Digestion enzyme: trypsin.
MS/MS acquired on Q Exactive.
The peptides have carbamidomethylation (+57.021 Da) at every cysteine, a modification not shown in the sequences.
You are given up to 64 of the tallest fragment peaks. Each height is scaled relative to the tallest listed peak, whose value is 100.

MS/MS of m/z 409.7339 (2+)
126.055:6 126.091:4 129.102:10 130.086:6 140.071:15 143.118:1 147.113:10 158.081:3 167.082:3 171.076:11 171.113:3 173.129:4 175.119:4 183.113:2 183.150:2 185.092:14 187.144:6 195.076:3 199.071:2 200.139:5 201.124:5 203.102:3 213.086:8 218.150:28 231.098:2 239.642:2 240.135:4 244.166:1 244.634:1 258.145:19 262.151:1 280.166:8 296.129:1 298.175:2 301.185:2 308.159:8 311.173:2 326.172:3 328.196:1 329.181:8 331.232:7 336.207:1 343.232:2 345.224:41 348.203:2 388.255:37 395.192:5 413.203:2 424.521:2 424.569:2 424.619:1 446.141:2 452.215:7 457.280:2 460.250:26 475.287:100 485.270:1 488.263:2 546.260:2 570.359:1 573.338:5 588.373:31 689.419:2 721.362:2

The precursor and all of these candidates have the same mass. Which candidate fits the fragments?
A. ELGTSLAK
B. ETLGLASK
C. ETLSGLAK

The answer is C, ETLSGLAK. Matching b and y ions: 4 for A, 5 for B and 8 for C.

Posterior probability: 99%
Peak assignments:
mz,ion
147.113,y1
218.150,y2
331.232,y3
388.255,y4
475.287,y5
588.373,y6
689.419,y7
231.098,b2
129.102,y1-H2O
130.086,y1-NH3
200.139,y2-H2O
201.124,y2-NH3
457.280,y5-H2O
570.359,y6-H2O
336.207,y7-H2O^2+
213.086,b2-H2O
326.172,b3-H2O
413.203,b4-H2O
203.102,a2
143.118,int. GL-CO
171.113,int. GL
240.135,int. LSG-H2O
258.145,int. LSG
329.181,int. SGLA